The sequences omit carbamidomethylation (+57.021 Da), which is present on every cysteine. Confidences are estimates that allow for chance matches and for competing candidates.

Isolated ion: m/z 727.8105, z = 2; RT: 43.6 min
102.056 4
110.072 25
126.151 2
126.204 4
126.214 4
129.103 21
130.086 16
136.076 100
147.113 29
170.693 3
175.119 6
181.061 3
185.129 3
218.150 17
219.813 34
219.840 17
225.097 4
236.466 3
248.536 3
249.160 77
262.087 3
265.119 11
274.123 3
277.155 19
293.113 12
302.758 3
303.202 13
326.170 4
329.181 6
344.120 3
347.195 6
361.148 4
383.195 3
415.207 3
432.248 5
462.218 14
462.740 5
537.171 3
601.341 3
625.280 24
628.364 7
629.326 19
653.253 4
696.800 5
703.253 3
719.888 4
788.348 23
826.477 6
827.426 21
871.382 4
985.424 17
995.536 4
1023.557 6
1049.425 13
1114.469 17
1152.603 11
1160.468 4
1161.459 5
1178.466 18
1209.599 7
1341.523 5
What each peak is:
imm(E) 102.056
y1-H2O 129.103
y1-NH3 130.086
imm(Y) 136.076
y1 147.113
y2 218.150
a2 249.160
int(NM(ox)) 262.087
int(YE-CO) 265.119
b2 277.155
int(YE) 293.113
y3-H2O 329.181
y3 347.195
y4 462.218
y5 625.280
y6 788.348
y7-CH4SO 871.382
y8-CH4SO 985.424
y8 1049.425
y9-CH4SO 1114.469
y9 1178.466
y10 1341.523
Match: IYENM(ox)YYDEAK
How sure: 0.99
Modifications: oxidation on M5; Molecular formula: C65H91N13O23S; Precursor error: -0.5 ppm; Bond coverage: 9 of 10; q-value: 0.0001; From protein: SD10334p (unc-45, Q960B1); Position in protein: 368-378; Precursor neutral mass: 1453.606 Da
Likely also present: REETIPTPVEGVK/2 at m/z 727.90, with y3 303.202, y4 432.248, y6 628.364, b5 629.326, b7 827.426

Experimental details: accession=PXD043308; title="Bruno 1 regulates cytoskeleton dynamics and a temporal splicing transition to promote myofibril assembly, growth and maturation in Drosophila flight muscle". The sample material stems from Drosophila melanogaster. Conditions of this sample: material: flight muscle. The sample was digested using trypsin. Mass spectrometer Q Exactive HF, fragmentation HCD.